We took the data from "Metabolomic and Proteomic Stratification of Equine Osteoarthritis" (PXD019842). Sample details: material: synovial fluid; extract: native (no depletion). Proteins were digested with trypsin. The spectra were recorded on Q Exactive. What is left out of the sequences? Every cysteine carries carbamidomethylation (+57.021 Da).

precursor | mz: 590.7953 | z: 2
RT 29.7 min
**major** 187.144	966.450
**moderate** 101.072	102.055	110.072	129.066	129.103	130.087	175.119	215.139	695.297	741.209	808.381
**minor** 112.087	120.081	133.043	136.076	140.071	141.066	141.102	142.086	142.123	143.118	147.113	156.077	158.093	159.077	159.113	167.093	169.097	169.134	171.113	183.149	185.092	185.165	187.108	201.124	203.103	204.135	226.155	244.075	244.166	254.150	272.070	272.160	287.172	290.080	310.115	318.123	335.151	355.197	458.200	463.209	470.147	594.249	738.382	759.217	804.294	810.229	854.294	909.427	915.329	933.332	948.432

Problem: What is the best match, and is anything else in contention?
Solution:
- TLGTITMQCR, probability 99%

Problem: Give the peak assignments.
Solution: y1 +R at 175.12, y2 +C at 335.15, y3 +Q at 463.21, y4 +M at 594.25, y5 +T at 695.30, y6 +I at 808.38, y7 +T at 909.43, y8 +G at 966.45, b2 +TL at 215.14, b3 +G at 272.16, y1-NH3 at 158.09, y2-NH3 at 318.12, y8-H2O at 948.43, b3-H2O at 254.15, b4-H2O at 355.20, a2 at 187.14, a3 at 244.17, int(GT-H2O) at 141.07, int(LG-CO) at 143.12, int(GT) at 159.08, int(LG) at 171.11, Q immonium at 101.07, R-NH3 immonium at 112.09, C(cam) immonium at 133.04

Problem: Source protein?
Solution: Complement factor H (CFH, F7E3H8), residues 66 to 75.